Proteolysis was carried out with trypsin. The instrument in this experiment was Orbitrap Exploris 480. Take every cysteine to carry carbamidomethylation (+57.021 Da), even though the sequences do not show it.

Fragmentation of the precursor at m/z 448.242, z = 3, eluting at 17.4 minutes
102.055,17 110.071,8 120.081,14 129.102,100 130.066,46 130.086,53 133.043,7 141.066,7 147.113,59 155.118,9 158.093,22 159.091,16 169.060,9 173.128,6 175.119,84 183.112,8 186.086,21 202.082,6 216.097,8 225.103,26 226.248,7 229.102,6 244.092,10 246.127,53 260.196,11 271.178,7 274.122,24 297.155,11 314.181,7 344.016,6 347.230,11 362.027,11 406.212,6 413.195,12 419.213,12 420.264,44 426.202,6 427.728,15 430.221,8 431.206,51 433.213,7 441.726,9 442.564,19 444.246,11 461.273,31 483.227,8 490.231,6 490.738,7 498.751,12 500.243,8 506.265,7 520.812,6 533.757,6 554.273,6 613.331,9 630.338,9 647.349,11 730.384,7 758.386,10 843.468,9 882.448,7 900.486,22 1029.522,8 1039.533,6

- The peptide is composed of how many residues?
  12 amino acid residues.

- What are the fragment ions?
  immonium E at 102.055 | y1-18 at 129.102 | y1-17 at 130.086 | y1 at 147.113 | immonium W at 159.091 | b2-17 at 183.112 | y2 at 260.196 | b3-17 at 297.155 | b3 at 314.181 | y3 at 347.230 | b4-17 at 426.202 | b8-17^2+ at 433.213 | b8^2+ at 441.726 | precursor-17^3+ at 442.564 | y4-17 at 444.246 | y4 at 461.273 | b5-17 at 483.227 | b9-17^2+ at 490.231 | b9^2+ at 498.751 | b5 at 500.243 | y9-18^2+ at 506.265 | b10-17^2+ at 533.757 | b6 at 613.331 | y5 at 647.349 | y6 at 730.384 | y7 at 843.468 | b8 at 882.448 | y8 at 900.486 | y9 at 1029.522

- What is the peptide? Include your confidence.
    KANEGLT(-18.01)WNSLK [90%]

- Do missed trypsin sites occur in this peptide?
  1, C-terminal to K1.

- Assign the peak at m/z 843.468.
  Identity of m/z 843.468: y7 - the last 7 residues (LTWNSLK), charge 1+.